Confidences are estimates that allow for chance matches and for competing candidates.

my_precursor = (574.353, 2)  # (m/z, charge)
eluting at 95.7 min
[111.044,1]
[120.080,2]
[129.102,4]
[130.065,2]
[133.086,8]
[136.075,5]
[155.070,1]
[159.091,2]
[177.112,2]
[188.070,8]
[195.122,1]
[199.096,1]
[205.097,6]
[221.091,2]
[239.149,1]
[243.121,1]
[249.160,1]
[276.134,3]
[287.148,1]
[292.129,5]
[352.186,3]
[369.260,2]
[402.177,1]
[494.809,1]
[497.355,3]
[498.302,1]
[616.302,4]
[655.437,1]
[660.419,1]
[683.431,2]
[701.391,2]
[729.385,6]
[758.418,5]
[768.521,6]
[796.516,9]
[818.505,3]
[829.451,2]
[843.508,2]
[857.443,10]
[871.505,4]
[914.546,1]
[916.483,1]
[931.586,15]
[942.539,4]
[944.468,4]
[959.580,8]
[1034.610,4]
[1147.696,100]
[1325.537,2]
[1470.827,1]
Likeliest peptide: RVIKWLYGL
Match probability: 90%
Modified residues: none | Chemical formula: C57H90N14O11 | Theoretical neutral mass: 1146.6913 Da | Backbone bonds with an ion: 5 of 8 | From protein: Protein FAM110A (FAM110A, Q9BQ89) | Position in protein: 276-284 | Species: Homo sapiens | Measured neutral mass: 1146.691 Da
Marked peaks:
- prec, 1147.70
- a7, 931.59
- b6, 796.52
- b7, 959.58
- a6, 768.52
- immonium Y, 136.08
- y3, 352.19
- b4, 497.36
- b5, 683.43
- b3, 369.26
- immonium W, 159.09
- b2-NH3, 239.15
- a5, 655.44

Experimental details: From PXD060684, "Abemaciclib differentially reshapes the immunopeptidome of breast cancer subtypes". Material from Homo sapiens was analysed. The sample: strain: CAMA-1; material: cell line; health: breast adenocarcinoma (HR+); treatment: abemaciclib. Protease treatment was omitted before the peptides were measured. The measurements were made on LTQ FT.